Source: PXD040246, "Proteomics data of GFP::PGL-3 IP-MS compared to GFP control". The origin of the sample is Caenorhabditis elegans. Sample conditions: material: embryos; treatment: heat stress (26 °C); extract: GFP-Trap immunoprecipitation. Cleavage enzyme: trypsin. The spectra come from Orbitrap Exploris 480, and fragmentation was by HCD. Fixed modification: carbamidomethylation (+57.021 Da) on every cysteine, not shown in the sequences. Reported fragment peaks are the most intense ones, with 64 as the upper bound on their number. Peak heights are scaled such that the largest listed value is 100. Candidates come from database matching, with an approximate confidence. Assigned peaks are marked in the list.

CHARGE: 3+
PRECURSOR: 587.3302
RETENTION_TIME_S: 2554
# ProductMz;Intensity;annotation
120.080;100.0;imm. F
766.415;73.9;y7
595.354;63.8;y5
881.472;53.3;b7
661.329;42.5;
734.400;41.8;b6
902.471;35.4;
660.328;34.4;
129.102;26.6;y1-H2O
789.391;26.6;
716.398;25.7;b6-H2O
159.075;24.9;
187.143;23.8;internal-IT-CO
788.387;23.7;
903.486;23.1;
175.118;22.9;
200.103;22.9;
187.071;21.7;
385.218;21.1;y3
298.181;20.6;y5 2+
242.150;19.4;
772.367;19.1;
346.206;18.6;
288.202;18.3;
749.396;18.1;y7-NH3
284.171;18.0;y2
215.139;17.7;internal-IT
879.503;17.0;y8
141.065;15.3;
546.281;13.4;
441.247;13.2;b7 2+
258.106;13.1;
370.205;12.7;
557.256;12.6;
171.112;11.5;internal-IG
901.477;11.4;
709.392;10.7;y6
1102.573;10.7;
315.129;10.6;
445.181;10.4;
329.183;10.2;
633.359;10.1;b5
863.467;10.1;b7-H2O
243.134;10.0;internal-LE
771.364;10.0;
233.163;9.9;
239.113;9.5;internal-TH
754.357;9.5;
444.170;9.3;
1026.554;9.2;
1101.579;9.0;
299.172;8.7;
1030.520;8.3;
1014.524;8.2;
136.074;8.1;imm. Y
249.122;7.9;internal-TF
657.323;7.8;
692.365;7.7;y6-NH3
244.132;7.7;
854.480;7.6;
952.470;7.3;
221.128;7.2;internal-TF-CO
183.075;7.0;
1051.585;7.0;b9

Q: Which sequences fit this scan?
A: KLEYVTFIGNPITHK (99%)

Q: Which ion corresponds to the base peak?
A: The annotation at m/z 120.080 is imm. F, which stands for the immonium ion of phenylalanine.